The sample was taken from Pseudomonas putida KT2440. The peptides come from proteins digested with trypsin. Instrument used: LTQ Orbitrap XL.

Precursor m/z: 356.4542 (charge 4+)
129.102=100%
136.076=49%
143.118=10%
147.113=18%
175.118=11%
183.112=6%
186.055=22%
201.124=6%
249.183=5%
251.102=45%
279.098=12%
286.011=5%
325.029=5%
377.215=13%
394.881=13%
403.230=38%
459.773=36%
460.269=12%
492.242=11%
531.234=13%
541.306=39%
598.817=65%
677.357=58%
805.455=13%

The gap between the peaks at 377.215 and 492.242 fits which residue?
gap=115.027; residue=aspartate (D); residue mass=115.027

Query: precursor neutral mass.
With 1.00728 as the proton mass, (m/z − 1.00728) × 4 = 1421.788 Da.

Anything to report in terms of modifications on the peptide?
No, there is none to report.

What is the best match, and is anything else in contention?
LLDYLKGKDTTR
Match confidence: high, 99%

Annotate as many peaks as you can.
y1	175.118
y3	377.215
y4	492.242
y6	677.357
y7	805.455
y7 2+	403.230
y8 2+	459.773
y9 2+	541.306
y10 2+	598.817
internal DY-CO	251.102
internal DY	279.098
Imm-Y	136.076

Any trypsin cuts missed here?
2 left uncut: after K6 and K8.

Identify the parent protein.
Small ribosomal subunit protein uS15 (rpsO, Q88DV9), residues 66 to 77.

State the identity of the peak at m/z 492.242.
m/z 492.242 is due to y4, that is, the last 4 residues (DTTR), charge 1+.